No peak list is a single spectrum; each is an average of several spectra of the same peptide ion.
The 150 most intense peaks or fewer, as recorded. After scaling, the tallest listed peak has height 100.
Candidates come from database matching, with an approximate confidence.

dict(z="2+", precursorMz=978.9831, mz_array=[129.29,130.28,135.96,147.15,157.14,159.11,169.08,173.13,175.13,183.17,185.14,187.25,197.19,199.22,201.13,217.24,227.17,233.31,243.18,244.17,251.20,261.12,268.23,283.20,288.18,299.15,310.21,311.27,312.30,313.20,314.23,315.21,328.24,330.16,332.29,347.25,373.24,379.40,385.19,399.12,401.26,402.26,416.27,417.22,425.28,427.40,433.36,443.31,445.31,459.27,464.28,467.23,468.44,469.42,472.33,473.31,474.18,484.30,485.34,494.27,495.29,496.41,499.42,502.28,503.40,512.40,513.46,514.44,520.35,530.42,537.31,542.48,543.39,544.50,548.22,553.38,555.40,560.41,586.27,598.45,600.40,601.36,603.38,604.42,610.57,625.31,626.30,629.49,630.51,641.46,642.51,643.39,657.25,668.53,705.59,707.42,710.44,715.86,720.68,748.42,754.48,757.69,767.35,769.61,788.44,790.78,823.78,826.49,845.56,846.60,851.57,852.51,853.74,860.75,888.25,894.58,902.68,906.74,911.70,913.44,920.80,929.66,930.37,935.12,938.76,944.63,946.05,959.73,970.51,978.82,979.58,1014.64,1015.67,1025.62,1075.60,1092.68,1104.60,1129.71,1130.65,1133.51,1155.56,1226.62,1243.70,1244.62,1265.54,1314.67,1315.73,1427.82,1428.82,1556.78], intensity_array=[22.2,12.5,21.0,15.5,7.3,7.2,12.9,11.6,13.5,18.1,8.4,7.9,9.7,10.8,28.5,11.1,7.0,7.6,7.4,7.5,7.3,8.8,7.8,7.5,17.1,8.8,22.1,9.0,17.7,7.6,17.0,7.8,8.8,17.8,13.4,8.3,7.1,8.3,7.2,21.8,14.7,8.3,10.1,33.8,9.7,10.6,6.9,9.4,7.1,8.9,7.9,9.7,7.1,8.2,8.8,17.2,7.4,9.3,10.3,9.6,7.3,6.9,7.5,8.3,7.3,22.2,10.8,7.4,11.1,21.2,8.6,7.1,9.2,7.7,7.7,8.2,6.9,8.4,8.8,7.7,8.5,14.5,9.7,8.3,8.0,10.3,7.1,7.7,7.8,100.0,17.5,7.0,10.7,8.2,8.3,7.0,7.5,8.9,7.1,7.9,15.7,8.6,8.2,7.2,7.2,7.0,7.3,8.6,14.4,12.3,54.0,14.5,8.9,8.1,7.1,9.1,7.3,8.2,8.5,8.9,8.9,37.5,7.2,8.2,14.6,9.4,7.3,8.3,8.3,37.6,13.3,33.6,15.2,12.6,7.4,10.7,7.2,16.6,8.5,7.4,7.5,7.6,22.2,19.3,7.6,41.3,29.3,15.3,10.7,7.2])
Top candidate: ISEAEIANDYPLPAYYK, 99%
Formula: C91H133N19O29; Matched intensity: 38%; Order not fixed by the main ion series: I1-S2, P13-A14
Peak annotations: 129.29 y1-H2O; 147.15 y1; 173.13 a2; 183.17 b2-H2O; 201.13 b2; 310.21 y2; 312.30 b3-H2O; 330.16 b3; 373.24 a4; 401.26 b4; 473.31 y3; 474.18 y3 isotope; 502.28 a5; 512.40 b5-H2O; 530.42 b5; 625.31 b6-H2O; 641.46 y5; 642.51 y5 isotope; 754.48 y6; 851.57 y7; 852.51 y7 isotope; 1014.64 y8; 1015.67 y8 isotope; 1129.71 y9; 1130.65 y9 isotope; 1226.62 y10-NH3; 1243.70 y10; 1244.62 y10 isotope; 1314.67 y11; 1315.73 y11 isotope; 1427.82 y12; 1428.82 y12 isotope; 1556.78 y13

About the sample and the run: Derived from Zea mays. Fragmentation method: HCD. Low-resolution MS/MS; allow 0.5 m/z on fragment masses.